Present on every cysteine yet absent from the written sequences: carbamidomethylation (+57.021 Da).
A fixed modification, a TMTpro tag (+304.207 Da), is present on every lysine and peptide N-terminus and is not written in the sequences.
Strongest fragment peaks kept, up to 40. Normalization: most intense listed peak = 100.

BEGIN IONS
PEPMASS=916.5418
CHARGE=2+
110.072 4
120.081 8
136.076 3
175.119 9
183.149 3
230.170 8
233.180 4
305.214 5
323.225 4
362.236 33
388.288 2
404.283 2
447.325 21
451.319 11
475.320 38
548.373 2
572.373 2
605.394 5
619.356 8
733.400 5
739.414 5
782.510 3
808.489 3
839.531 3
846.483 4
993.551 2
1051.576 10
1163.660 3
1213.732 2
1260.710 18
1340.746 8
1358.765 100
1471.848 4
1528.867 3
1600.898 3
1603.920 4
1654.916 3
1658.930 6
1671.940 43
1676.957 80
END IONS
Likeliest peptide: GLPPLGFLNPALYR 0.99
Modified residues: only the fixed ones; Chemical formula: C82[13C]7H139N19[15N]2O20; Mass error: +0.5 ppm; Cleavages seen: 10 of 13; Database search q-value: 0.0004; From protein: Tripeptidyl-peptidase 1 (TPP1, A0A9F3QV83); Location: 493-506; Taxon: Python bivittatus
Labelled peaks: 475.32 -> b(2), 362.24 -> b(1), 447.33 -> a(2), 1260.71 -> y(11), 175.12 -> y(1), 619.36 -> y(5), 1340.75 -> y(12)-17, 120.08 -> imm F, 305.21 -> whole tag, 733.40 -> y(6), 846.48 -> y(7), 136.08 -> imm Y, 1163.66 -> y(10), 782.51 -> b(5), 839.53 -> b(6), 993.55 -> y(8), 1213.73 -> b(9), 572.37 -> b(3)

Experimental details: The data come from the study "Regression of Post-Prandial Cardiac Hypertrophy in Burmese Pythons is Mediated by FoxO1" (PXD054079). organism=Python bivittatus. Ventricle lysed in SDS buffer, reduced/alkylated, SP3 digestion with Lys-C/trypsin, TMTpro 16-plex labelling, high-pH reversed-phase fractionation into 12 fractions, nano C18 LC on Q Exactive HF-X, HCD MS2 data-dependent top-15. Conditions of this sample: material: heart ventricle tissue; mixed: pooled feeding timepoints (TMT multiplex). Cleavage enzyme: trypsin. The mass spectrometer used for acquisition was Q Exactive HF-X. Peaks come from MaxQuant's processed lists, in which most multiply charged fragments are given as 1+.